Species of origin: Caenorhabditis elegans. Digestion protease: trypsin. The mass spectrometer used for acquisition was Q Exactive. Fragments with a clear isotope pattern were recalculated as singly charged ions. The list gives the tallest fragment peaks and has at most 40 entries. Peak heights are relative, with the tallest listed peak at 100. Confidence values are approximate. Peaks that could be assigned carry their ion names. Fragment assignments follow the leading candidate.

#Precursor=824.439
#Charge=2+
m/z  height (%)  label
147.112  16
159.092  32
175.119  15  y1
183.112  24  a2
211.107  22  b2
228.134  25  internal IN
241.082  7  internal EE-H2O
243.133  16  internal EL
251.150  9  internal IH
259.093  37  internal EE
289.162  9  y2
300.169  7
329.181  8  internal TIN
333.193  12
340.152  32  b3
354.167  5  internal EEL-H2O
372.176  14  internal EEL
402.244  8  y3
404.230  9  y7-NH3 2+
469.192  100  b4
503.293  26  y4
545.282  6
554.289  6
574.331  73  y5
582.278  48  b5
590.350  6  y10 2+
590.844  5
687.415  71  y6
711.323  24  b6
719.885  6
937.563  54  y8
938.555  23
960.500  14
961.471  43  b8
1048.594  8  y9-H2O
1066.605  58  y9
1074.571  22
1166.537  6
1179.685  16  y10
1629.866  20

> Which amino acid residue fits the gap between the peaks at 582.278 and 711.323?
Subtraction gives 129.045, which matches the residue mass of glutamate (E) (129.043).

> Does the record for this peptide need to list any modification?
Yes, the peptide carries cyclisation to pyroglutamate on the N-terminus.

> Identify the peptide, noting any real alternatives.
(pyro)-QVEELEIHLATINR (very strong)